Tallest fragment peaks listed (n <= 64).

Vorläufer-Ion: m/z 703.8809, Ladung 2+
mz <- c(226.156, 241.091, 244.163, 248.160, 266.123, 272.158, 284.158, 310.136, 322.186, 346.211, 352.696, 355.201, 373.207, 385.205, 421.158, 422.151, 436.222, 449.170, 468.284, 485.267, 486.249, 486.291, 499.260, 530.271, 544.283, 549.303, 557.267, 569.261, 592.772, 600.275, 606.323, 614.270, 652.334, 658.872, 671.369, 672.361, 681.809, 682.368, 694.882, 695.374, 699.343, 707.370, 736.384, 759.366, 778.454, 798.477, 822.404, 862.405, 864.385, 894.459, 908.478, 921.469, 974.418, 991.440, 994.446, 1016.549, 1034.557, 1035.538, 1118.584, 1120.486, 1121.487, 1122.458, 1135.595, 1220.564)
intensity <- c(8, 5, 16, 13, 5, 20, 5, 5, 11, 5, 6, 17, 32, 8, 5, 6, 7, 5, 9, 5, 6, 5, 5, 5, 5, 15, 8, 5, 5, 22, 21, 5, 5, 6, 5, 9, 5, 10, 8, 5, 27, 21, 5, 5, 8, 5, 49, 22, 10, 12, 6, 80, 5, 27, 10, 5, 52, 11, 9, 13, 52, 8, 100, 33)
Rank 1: (cam)-TLTIVDTGIGMTK
ID confidence: 35%
Other candidates: (cam)-TLTLVDTGIGMTK [35%]
Identified fragments, assuming the first:
ion	m/z
y_2	248.16
y_4	436.22
y_5	549.30
y_6	606.32
y_7	707.37
y_8	822.40
y_9	921.47
y_10	1034.56
y_11	1135.60
b_2	272.16
b_3	373.21
b_4	486.29
y_10-H2O	1016.55
y_11-NH3	1118.58
b_3-H2O	355.20
b_4-H2O	468.28
b_6-H2O	682.37
a_2	244.16
p-H2O 2+	694.88
p-NH3 2+	695.37

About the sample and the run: Organism(s): Mus musculus. Sample conditions: method: nanoLC-MS/MS, timsTOF Pro. For digestion, trypsin was used.